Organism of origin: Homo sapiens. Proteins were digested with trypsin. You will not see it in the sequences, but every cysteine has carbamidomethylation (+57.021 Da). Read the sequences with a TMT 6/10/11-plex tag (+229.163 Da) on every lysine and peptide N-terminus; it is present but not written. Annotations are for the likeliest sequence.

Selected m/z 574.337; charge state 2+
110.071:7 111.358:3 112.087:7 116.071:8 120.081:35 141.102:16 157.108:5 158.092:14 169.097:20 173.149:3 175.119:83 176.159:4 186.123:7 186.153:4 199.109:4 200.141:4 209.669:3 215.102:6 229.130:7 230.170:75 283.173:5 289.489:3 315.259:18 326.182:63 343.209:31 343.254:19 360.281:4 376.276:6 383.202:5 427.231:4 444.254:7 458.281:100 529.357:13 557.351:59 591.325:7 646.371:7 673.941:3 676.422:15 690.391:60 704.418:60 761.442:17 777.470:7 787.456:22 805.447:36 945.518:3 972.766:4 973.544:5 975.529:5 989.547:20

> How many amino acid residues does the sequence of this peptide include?
Residue count: 8.

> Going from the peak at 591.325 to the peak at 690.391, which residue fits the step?
Spacing 99.066 -> valine (V), residue mass 99.068.

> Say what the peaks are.
175.119 = y1 | 343.209 = y3 | 444.254 = y4 | 591.325 = y5 | 690.391 = y6 | 343.254 = b1 | 458.281 = b2 | 557.351 = b3 | 704.418 = b4 | 157.108 = y1-H2O | 158.092 = y1-NH3 | 229.130 = y2-NH3 | 326.182 = y3-NH3 | 427.231 = y4-NH3 | 787.456 = b5-H2O | 315.259 = a1 | 529.357 = a3 | 676.422 = a4 | 141.102 = internal-PA-CO | 169.097 = internal-PA | 199.109 = internal-TP | 215.102 = internal-DV | 112.087 = immonium R-NH3 | 120.081 = immonium F | 230.170 = cleaved tag

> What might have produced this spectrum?
LDVFTPAR (prob. 99%)

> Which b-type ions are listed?
b1, b2, b3 and b4.

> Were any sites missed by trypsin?
There are none.

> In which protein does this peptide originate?
Mitogen-activated protein kinase 14 (MAPK14, Q16539), residues 87 to 94.

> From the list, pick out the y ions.
y1, y3, y4, y5 and y6.